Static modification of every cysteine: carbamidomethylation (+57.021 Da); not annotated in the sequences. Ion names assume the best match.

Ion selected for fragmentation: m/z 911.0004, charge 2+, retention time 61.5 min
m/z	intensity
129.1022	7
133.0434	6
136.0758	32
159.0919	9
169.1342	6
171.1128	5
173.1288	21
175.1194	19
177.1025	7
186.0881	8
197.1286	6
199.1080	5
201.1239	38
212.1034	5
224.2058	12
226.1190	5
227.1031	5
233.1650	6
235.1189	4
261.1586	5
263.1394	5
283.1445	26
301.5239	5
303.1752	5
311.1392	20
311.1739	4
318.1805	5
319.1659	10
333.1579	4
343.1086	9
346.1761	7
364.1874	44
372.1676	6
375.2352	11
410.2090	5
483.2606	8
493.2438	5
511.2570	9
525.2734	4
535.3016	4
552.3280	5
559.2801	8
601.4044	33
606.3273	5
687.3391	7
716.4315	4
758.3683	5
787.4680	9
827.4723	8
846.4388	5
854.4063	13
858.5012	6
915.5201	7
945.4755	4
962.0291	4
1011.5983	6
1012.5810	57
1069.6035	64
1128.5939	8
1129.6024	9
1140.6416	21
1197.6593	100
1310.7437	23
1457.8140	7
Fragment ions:
- y1, 175.1194
- y3, 375.2352
- y5, 601.4044
- y6, 716.4315
- y7, 787.4680
- y8, 858.5012
- y9, 915.5201
- y10, 1012.5810
- y11, 1069.6035
- y11²⁺, 535.3016
- y12, 1140.6416
- y13, 1197.6593
- y14, 1310.7437
- y15, 1457.8140
- b2, 201.1239
- b3, 364.1874
- b4, 511.2570
- b3-H2O, 346.1761
- b4-H2O, 493.2438
- b5-H2O, 606.3273
- a2, 173.1288
- a4, 483.2606
- internal-IG, 171.1128
- internal-GAG, 186.0881
- internal-GPG, 212.1034
- internal-AGP, 226.1190
- internal-FI-CO, 233.1650
- internal-FI, 261.1586
- internal-VY, 263.1394
- internal-YF-CO, 283.1445
- internal-YF, 311.1392
- internal-FIG, 318.1805
- internal-VYF, 410.2090
- imm Y, 136.0758
Suggested sequence: TVYFIGAGPGAADLITVR [99%]
PTMs: none
Chemical formula: C84H133N21O24
Calculated mass: 1819.9832 Da
Error: +1.7 ppm
Cleavages seen: 14 of 17
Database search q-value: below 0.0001
Protein match: Precorrin-4 C(11)-methyltransferase (cobM, A0ABY6I4G3)
Location: 2-19
Protein's organism: Streptomyces peucetius
Observed mass: 1819.986 Da

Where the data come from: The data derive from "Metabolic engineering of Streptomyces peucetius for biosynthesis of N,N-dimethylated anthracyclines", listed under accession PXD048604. Organism of origin: Streptomyces peucetius subsp. caesius. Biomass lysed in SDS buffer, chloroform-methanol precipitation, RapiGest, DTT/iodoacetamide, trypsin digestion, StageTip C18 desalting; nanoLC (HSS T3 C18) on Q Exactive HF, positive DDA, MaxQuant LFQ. The sample was digested using trypsin. Instrument = Q Exactive HF; fragmentation = HCD.